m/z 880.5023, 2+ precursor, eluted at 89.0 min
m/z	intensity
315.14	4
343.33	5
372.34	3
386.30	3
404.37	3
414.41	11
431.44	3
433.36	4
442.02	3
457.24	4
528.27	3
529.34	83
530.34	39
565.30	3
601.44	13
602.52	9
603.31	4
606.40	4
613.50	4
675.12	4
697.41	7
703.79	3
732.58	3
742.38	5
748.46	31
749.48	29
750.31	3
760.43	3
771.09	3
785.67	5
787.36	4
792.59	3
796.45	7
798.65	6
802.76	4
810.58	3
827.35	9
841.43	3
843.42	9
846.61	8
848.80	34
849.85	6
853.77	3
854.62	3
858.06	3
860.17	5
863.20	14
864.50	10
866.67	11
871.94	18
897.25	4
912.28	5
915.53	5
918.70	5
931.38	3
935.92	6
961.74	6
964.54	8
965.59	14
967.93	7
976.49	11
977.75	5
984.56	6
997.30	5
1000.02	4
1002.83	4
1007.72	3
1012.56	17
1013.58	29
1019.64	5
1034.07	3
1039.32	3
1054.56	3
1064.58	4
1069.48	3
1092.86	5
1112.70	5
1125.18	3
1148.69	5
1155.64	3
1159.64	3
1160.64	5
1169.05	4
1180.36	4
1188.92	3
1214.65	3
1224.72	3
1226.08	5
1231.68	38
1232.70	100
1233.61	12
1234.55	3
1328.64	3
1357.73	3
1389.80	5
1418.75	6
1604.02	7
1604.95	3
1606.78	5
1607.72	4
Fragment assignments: b(3) 529.34, b(3) iso1 530.34, y(10) 1231.68, y(5) 748.46, b(8) 1012.56, y(4) 601.44, b(2) 414.41, y(7) 964.54, b(6) 796.45, b(5) 697.41, a(8) 984.56, b(1) 343.33, y(2) 433.36, b(9) 1159.64, y(11)-H2O 1328.64, y(10)-NH3 1214.65, a(2) 386.30
ID: [+229.1629]-LADPAVTDFPAGK[+229.1629], secure, 98%
Chemical formula: C75[13C]8H132N16[15N]2O23; Calculated monoisotopic mass: 1758.9922 Da; Precursor error: -1.2 ppm; Matched intensity: 32%; Bond coverage: 8 of 12; Protein: Zinc finger protein 346 (ZNF346, Q9UL40); Neutral mass: 1758.990 Da; Residues the ladder does not order: P4-A5, T7-D8, P10-A11, G12-K13

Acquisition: The sample originates from Homo sapiens. Recorded for this sample: fraction: 5. Digest: trypsin. Mass spectrometer: Orbitrap Fusion Lumos. Fragmentation method: CID. The fragment scans are low resolution (about ±0.5 m/z).